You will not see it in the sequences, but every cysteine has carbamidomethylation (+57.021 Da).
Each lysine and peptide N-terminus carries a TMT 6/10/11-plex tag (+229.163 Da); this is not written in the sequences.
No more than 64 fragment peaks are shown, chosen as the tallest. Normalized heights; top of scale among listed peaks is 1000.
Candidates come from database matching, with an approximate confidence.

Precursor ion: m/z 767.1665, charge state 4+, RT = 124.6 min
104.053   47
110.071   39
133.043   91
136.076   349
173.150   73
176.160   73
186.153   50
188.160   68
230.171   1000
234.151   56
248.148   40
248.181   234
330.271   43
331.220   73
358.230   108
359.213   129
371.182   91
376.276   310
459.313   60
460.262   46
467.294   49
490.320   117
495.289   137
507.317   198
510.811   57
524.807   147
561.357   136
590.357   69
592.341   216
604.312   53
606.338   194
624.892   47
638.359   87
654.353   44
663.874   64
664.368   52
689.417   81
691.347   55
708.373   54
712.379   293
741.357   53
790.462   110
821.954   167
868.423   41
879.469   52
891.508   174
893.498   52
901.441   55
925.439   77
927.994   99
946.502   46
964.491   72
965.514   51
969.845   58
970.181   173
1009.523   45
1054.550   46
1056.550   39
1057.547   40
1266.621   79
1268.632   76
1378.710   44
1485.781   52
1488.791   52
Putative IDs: {"ETGSSKYPN(deam)CAYKTTQANK": "confident, 99%"}
Calculated mass: 3064.6311 Da | Mass error: +1.9 ppm | Bond coverage: 15 of 18 | Species: Bos taurus | Precursor neutral mass: 3064.637 Da | Order not fixed by the main ion series: G3-S4, C10-Y12
Peak labels:
whole tag: 230.171
immonium Y: 136.076
y1: 376.276
b9(2+): 712.379
b7(2+): 606.338
y6: 891.508
y10(2+): 821.954
b6(2+): 524.807
y3: 561.357
b1: 359.213
y2: 490.320
y5: 790.462
y12(2+): 927.994
immonium C(cam): 133.043
y4: 689.417
a1: 331.220
b5: 691.347
b4: 604.312
y11(2+): 879.469
y7(2+): 624.892
b2: 460.262
y13(2+): 1009.523

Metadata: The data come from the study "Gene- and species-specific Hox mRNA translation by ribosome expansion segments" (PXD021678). The origin of the sample is Mus musculus. The sample: strain: C3H/10T1/2; material: cell lysate; extract: 4xS1m aptamer RNA pulldown, RNase A eluate. Digested with trypsin. MS2 spectra: HCD, acquired on LTQ Orbitrap Elite.